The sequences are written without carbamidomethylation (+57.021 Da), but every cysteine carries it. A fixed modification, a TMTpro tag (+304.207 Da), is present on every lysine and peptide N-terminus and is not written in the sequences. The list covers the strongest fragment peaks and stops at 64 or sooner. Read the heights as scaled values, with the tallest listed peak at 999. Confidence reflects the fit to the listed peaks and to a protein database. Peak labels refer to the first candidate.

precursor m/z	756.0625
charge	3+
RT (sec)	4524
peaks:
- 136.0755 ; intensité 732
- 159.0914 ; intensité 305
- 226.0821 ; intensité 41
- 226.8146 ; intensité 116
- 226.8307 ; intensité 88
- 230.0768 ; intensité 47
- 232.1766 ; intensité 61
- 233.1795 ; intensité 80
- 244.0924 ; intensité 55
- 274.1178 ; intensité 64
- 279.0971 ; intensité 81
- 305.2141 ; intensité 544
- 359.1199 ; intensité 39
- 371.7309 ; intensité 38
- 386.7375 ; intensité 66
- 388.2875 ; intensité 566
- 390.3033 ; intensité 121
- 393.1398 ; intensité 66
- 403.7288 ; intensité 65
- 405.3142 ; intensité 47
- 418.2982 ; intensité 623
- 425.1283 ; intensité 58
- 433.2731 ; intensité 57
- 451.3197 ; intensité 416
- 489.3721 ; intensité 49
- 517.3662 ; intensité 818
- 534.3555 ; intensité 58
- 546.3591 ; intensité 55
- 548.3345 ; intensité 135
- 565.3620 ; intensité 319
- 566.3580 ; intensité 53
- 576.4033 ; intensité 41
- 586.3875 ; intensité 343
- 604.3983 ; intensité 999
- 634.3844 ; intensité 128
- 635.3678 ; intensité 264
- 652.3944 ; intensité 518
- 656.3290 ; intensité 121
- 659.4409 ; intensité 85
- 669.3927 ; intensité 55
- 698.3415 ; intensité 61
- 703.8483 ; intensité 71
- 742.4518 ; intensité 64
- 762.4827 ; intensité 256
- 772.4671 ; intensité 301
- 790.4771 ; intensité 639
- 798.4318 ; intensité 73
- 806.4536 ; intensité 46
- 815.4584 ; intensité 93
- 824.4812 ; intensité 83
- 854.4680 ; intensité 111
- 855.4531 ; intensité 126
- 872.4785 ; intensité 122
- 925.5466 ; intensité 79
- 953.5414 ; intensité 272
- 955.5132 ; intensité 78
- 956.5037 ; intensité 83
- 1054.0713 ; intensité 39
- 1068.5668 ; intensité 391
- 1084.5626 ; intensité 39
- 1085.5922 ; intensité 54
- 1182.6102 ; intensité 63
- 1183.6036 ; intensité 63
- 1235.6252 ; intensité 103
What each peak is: Y immonium (136.0755), W immonium (159.0914), int NE-H2O (226.0821), int DN (230.0768), int NE (244.0924), int SW (274.1178), int YD (279.0971), intact tag (305.2141), int DNE (359.1199), a1 (390.3033), int YDN (393.1398), b1 (418.2982), y1 (451.3197), a2 (489.3721), b2 (517.3662), y2-NH3 (548.3345), y2 (565.3620), a3 (576.4033), b3-H2O (586.3875), b3 (604.3983), y3-H2O (634.3844), y3-NH3 (635.3678), y3 (652.3944), a4 (762.4827), b4-H2O (772.4671), b4 (790.4771), y4-NH3 (798.4318), y4 (815.4584), y5-H2O (854.4680), y5-NH3 (855.4531), y5 (872.4785), a5 (925.5466), b5 (953.5414), y6 (955.5132), b6 (1068.5668), y7 (1084.5626), b7 (1182.6102), b7+i (1183.6036)
Interpretation: LVSWYDNET[-18.0106]GYSNK
Chance of being right: 90%
PTMs: dehydration on T9
Formula: C91[13C]14H154N20[15N]4O31
Calculated mass: 2265.1563 Da
Intensity explained: 81%
Bond coverage: 13 of 13
Precursor neutral mass: 2265.166 Da

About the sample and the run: Digestion protease: trypsin. Acquisition was done on Orbitrap Fusion Lumos.